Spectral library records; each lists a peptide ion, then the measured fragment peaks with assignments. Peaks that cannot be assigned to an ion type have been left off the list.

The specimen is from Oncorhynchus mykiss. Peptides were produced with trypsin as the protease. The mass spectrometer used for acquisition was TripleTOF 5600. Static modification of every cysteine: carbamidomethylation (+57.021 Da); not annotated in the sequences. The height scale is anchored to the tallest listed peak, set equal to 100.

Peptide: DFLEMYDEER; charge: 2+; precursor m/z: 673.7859
#1 971.374 (100) = y7
#2 711.292 (67) = y5
#3 842.329 (66) = y6
#4 235.109 (64) = a2
#5 1084.467 (45) = y8
#6 263.103 (40) = b2
#7 376.185 (29) = b3
#8 433.200 (27) = y3
#9 243.135 (17) = internal-LE
#10 953.362 (12) = y7-H2O
#11 304.166 (9) = y2
#12 215.139 (7) = internal-LE-CO
#13 825.304 (7) = y6-NH3
#14 245.092 (5) = b2-H2O
#15 1172.463 (3) = b9
Reliability: 0.99

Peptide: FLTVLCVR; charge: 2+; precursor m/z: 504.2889
#1 547.303 (100) = y4
#2 747.419 (86) = y6
#3 233.164 (83) = a2
#4 434.218 (38) = y3
#5 261.158 (29) = b2
#6 646.376 (25) = y5
#7 362.201 (22) = b3
#8 843.468 (7) = y7-NH3
Reliability: 0.95

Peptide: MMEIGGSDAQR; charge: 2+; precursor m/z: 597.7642
#1 690.320 (100) = y7
#2 803.404 (72) = y8
#3 392.133 (51) = b3
#4 235.094 (38) = a2
#5 263.092 (36) = b2
#6 374.221 (24) = y3
#7 633.298 (21) = y6
#8 1063.480 (18) = y10
#9 489.245 (13) = y4
#10 915.420 (8) = y9-NH3
#11 315.130 (5) = internal-DAQ
Reliability: 0.99

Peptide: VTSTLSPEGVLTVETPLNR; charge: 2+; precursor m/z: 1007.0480
#1 1424.766 (100) = y13
#2 1042.594 (33) = y9
#3 929.505 (21) = y8
#4 1198.683 (20) = y11
#5 499.299 (17) = y4
#6 600.347 (16) = y5
#7 729.390 (14) = y6
#8 371.194 (10) = b4-H2O
#9 828.455 (9) = y7
#10 201.123 (7) = b2
#11 482.274 (7) = y4-NH3
#12 383.196 (7) = internal-PEGV
#13 1327.721 (6) = y12
#14 270.148 (6) = b3-H2O
#15 583.326 (6) = y5-NH3
#16 284.125 (5) = internal-PEG
#17 389.208 (5) = b4
#18 227.103 (5) = internal-PE
#19 1141.654 (4) = y10
#20 571.307 (4) = b6-H2O
#21 484.277 (4) = b5-H2O
#22 284.159 (4) = internal-STL-H2O
#23 1493.797 (4) = y14-H2O
#24 502.289 (3) = b5
#25 302.171 (3) = internal-STL
#26 215.137 (3) = internal-TL
#27 1407.751 (2) = y13-NH3
#28 712.895 (2) = y13++
#29 1406.736 (2) = y13-H2O
#30 998.545 (2) = parent-NH3++
#31 911.491 (2) = y8-H2O
#32 589.312 (2) = b6
Reliability: 0.99

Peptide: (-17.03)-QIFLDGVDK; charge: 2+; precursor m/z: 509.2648
#1 533.260 (100) = y5
#2 646.349 (76) = y6
#3 418.233 (36) = y4
#4 793.411 (27) = y7
#5 372.194 (21) = b3
#6 262.140 (15) = y2
#7 397.210 (12) = y7++
#8 225.122 (9) = b2
#9 485.277 (9) = b4
Reliability: 0.99